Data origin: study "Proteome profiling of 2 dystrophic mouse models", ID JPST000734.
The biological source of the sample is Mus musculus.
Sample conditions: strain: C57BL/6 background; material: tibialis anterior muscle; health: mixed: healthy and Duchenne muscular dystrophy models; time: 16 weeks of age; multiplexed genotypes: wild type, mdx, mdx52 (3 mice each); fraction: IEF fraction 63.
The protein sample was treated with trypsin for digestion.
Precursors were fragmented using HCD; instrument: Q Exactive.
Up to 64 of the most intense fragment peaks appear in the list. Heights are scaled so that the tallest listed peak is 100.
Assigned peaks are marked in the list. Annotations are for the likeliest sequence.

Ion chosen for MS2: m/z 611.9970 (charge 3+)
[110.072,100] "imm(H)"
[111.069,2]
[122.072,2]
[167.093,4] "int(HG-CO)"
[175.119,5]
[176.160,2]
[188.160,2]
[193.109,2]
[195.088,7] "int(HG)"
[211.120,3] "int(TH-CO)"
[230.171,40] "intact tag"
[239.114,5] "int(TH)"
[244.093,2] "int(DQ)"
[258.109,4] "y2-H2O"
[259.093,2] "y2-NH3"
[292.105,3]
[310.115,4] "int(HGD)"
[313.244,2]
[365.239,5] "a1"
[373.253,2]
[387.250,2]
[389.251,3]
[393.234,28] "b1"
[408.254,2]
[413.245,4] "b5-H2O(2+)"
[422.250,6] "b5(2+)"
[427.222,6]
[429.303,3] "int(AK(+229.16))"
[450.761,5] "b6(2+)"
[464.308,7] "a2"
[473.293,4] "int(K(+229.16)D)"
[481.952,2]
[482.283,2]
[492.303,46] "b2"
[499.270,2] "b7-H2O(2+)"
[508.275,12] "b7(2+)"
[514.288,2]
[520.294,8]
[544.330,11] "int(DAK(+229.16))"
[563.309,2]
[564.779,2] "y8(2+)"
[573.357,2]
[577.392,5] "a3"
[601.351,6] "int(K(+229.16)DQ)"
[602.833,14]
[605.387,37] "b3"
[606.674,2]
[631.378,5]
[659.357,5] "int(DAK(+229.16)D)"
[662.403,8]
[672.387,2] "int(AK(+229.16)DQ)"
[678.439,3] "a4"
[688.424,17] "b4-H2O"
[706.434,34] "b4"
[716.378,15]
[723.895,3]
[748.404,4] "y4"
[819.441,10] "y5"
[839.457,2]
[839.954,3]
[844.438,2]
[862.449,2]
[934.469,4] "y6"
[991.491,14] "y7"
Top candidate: (+229.16)-YVITHGDAK(+229.16)DQE, 0.99
Modified residues: a TMT 6/10/11-plex tag on the N-terminus and a TMT 6/10/11-plex tag on K9 | Chemical formula: C75[13C]8H130N18[15N]2O26 | Monoisotopic mass: 1832.9674 Da | Precursor neutral mass: 1832.969 Da